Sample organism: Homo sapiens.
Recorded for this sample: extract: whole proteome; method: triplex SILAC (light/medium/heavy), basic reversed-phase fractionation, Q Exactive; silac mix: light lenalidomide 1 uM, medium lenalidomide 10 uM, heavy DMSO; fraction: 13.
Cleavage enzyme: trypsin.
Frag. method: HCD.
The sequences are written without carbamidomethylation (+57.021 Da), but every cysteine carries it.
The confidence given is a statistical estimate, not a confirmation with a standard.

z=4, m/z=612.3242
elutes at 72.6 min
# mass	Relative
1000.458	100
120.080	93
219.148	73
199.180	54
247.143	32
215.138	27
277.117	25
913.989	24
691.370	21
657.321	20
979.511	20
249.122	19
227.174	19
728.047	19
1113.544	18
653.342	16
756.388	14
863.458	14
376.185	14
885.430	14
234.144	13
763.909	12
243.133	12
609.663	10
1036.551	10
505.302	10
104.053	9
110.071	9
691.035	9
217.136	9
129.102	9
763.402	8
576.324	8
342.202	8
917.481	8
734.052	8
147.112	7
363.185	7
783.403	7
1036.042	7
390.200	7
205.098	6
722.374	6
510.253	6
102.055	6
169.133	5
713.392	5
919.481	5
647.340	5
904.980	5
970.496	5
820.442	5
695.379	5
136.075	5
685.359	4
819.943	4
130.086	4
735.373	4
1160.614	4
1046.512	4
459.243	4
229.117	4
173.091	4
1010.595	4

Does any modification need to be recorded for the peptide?
No reportable modification.

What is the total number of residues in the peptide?
Peptide length = 21 residues.

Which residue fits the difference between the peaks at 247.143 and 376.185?
The separation is 129.042, consistent with glutamate (E) at residue mass 129.043.

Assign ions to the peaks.
| m/z | ion |
|---|---|
| 147.112 | y1 +K |
| 234.144 | y2 +S |
| 576.324 | y5 +TQI |
| 713.392 | y6 +H |
| 917.481 | y8 +GF |
| 459.243 | y8++ |
| 1046.512 | y9 +E |
| 763.402 | y13++ |
| 819.943 | y14++ +L |
| 863.458 | y15++ +S |
| 913.989 | y16++ +T |
| 609.663 | y16+++ |
| 979.511 | y17++ +M |
| 653.342 | y17+++ |
| 1036.042 | y18++ +L |
| 691.035 | y18+++ |
| 734.052 | y19+++ +E |
| 247.143 | b2 +VF |
| 376.185 | b3 +E |
| 129.102 | y1-H2O |
| 130.086 | y1-NH3 |
| 695.379 | y6-H2O |
| 904.980 | y16-H2O++ |
| 970.496 | y17-H2O++ |
| 756.388 | b13-H2O++ |
| 219.148 | a2 |
| 205.098 | GF internal |
| 215.138 | EL-CO internal |
| 243.133 | EL internal |
| 249.122 | FE-CO internal |
| 277.117 | FE internal |
| 390.200 | FEL internal |
| 102.055 | E immonium |
| 104.053 | M immonium |
| 110.071 | H immonium |
| 120.080 | F immonium |
| 691.370 | y18+++ isotope |
| 763.909 | y13++ isotope |
| 820.442 | y14++ isotope |
| 1036.551 | y18++ isotope |

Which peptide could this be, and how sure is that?
  VFELMTSLHTKLEGFHTQISK, 0.99

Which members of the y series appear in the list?
y1, y2, y5, y6, y8, y9, y13, y14, y15, y16, y17, y18 and y19.

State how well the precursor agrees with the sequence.
theoretical_mz=612.3254; error=-2.0 ppm.